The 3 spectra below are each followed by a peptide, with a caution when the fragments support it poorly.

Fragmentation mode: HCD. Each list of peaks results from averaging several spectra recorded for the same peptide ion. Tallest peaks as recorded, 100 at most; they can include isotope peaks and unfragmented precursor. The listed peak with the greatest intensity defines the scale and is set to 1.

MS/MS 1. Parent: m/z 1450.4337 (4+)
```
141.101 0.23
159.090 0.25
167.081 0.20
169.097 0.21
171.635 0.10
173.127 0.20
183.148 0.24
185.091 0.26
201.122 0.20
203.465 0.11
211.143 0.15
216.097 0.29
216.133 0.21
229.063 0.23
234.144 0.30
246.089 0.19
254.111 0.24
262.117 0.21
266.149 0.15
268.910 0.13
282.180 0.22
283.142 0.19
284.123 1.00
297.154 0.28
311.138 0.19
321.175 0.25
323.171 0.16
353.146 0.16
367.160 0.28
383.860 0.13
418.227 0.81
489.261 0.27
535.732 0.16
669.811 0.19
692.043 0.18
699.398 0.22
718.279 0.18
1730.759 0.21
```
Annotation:
mz,ion
234.144,y2+
321.175,y3+
418.227,y4+
489.261,y5+
699.398,y7+
201.122,b2+
216.133,y2-H2O+
297.154,b3-H2O+
173.127,a2+
282.180,int PLA
284.123,int DPA
159.090,Imm-W
Candidates:
  VTNMDPADTATYYC(cam)ARDMIFNFYFDVWGQGTTVTVSSASTKGPSVFPLAPSSK (possible)

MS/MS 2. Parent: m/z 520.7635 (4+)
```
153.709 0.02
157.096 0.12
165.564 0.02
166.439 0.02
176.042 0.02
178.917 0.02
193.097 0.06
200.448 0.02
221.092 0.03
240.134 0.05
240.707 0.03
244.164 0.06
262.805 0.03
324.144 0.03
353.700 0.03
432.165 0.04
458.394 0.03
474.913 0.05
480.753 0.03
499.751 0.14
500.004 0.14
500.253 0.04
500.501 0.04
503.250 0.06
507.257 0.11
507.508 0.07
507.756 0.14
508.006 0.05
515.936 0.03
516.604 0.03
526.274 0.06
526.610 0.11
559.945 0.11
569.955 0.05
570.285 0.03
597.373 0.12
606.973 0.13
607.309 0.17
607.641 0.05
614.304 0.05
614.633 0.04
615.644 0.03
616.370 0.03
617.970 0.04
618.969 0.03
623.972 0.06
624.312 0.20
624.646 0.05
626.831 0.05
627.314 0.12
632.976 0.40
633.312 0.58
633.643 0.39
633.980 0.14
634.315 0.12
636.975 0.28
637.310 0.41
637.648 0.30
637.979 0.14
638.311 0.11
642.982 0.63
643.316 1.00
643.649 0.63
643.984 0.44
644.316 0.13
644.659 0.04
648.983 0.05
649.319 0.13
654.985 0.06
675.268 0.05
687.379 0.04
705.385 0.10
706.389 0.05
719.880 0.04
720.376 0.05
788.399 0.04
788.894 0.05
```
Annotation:
mz,ion
244.164,y2+
597.373,y6+
157.096,b2+
Candidates:
  VGYMHWYQQK(hex)PGKAPK (possible)

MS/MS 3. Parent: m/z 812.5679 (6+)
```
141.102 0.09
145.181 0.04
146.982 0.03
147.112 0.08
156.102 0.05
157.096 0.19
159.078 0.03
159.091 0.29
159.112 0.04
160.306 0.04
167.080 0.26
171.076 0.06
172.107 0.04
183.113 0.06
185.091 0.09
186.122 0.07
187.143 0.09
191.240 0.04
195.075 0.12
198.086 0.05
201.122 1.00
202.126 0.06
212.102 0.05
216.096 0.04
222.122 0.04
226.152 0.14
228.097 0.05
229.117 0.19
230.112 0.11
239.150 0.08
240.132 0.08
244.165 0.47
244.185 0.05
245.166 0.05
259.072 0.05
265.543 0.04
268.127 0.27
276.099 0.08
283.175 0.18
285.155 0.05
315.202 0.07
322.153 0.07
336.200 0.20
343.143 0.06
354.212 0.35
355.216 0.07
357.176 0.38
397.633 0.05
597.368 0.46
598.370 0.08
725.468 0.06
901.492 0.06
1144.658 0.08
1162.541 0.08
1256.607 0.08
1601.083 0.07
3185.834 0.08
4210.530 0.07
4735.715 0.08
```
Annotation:
mz,ion
147.112,y1+
244.165,y2+
315.202,y3+
597.368,y6+
725.468,y7+
1144.658,y10+
229.117,b2+
357.176,b3+
226.152,y2-H2O+
201.122,a2+
157.096,int VG
159.078,int SA
167.080,int SP-H2O
185.091,int SP
186.122,int GK
198.086,int QS-H2O
212.102,int TQ-H2O
216.096,int QS
230.112,int TQ
283.175,int KPG
354.212,int QKP
159.091,Imm-W
202.126,a2+ isotope
245.166,y2+ isotope
355.216,int QKP isotope
598.370,y6+ isotope
Candidates:
  DIQMTQSPSTLSASVGDRVTITC(cam)SASSRVGYM(ox)HWYQQKPGKAPK (unlikely)
  DIQM(ox)TQSPSTLSASVGDRVTITC(cam)SASSRVGYMHWYQQKPGKAPK (unlikely)
  DIQMTQSPSTLSASVGDRVTITC(cam)SASSRVGYMHW(ox)YQQKPGKAPK (unlikely)
  DIQMTQSPSTLSASVGDRVTITC(cam)SASSRVGYMH(ox)WYQQKPGKAPK (unlikely)